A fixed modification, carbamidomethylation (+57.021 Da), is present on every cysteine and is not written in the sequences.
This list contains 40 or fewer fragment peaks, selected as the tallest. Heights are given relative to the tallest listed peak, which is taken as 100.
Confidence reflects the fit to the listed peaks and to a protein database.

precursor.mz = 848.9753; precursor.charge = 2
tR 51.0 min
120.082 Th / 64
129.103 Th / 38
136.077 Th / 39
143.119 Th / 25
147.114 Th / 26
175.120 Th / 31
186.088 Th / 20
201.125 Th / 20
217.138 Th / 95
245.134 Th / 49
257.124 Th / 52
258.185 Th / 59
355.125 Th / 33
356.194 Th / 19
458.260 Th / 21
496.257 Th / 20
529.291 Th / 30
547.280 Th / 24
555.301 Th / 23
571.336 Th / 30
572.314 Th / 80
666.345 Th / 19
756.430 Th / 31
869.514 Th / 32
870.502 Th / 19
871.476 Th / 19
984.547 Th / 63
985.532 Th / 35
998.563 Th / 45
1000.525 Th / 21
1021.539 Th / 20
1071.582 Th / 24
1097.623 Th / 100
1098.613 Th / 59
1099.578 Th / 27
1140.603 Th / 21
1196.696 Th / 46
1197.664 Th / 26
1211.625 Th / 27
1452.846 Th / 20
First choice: MIAGQVLDINLAAEPK[+14.0157]
Estimated probability: 55%
Other candidates: MIAGQVLDINLAAE[+14.0157]PK - 10%; anything else - 35%
The site of the modification is ambiguous.
Marked peaks for the leading candidate:
y10: 1097.623
a2: 217.138
y9: 984.547
y2: 258.185
internal AGQ: 257.124
b2: 245.134
y11: 1196.696
y8: 869.514
y7: 756.430
y5: 529.291
y1-18: 143.119
y4: 458.260
internal AGQV: 356.194

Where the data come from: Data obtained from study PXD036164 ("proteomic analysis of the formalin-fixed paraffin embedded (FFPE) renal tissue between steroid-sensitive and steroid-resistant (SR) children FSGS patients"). Sample from Homo sapiens. Recorded for this sample: material: kidney biopsy, formalin-fixed paraffin-embedded; clinical group: focal segmental glomerulosclerosis (children). For digestion, trypsin was used. Acquisition details: instrument Q Exactive HF, fragmentation HCD.